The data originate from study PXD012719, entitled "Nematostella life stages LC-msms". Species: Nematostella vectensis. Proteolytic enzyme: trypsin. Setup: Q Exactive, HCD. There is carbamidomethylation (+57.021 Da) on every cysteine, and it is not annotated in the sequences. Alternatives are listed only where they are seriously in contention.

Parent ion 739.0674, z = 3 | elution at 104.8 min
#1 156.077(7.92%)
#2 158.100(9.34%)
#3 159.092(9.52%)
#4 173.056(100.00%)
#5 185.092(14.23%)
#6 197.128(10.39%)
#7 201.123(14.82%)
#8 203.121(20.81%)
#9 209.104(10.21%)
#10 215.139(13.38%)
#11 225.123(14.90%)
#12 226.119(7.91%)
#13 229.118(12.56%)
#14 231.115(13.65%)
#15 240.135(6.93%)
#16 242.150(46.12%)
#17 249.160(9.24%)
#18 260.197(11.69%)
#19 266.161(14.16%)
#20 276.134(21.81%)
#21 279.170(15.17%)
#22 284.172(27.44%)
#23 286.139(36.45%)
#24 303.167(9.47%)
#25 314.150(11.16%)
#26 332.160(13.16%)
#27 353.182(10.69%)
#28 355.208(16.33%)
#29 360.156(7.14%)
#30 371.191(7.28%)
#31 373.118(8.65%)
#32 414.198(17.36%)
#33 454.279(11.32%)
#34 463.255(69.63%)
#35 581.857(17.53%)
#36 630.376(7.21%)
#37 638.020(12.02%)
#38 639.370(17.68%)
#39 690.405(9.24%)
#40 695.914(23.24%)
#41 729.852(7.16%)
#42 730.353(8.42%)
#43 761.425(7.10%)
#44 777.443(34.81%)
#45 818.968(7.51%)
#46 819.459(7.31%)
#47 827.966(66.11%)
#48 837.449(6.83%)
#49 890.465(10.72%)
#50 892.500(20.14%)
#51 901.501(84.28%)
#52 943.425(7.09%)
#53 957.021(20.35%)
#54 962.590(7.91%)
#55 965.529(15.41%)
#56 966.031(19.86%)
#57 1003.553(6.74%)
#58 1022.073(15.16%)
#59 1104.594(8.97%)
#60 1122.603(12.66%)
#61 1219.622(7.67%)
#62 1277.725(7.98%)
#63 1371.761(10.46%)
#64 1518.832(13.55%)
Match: [+43.0058]-ELQFTYLDTVGRPVVVAHK (prob. 90%)
Modified residues: carbamylation on the N-terminus; Elemental formula: C101H159N27O29; Mass error: +0.3 ppm; Backbone bonds with an ion: 12 of 18; Protein match: Dolichyl-diphosphooligosaccharide--protein glycosyltransferase subunit 1 (NEMVEDRAFT_v1g241029, A7RVR9); Location: 390-408; Species: Nematostella vectensis
Fragment assignments:
| m/z | ion |
|---|---|
| 173.056 | b1 |
| 197.128 | internal PV |
| 201.123 | internal TV |
| 209.104 | internal AH |
| 229.118 | internal LD |
| 242.150 | internal LQ |
| 266.161 | y2-18 |
| 276.134 | internal QF |
| 284.172 | y2 |
| 286.139 | b2 |
| 355.208 | y3 |
| 414.198 | b3 |
| 454.279 | y4 |
| 581.857 | y11(2+) |
| 639.370 | y12(2+) |
| 695.914 | y13(2+) |
| 777.443 | y14(2+) |
| 818.968 | y15-18(2+) |
| 819.459 | y15-17(2+) |
| 827.966 | y15(2+) |
| 892.500 | y16-18(2+) |
| 901.501 | y16(2+) |
| 957.021 | y17-17(2+) |
| 962.590 | y9 |
| 965.529 | y17(2+) |
| 966.031 | y17(2+) 13C |
| 1022.073 | y18(2+) |
| 1277.725 | y12 |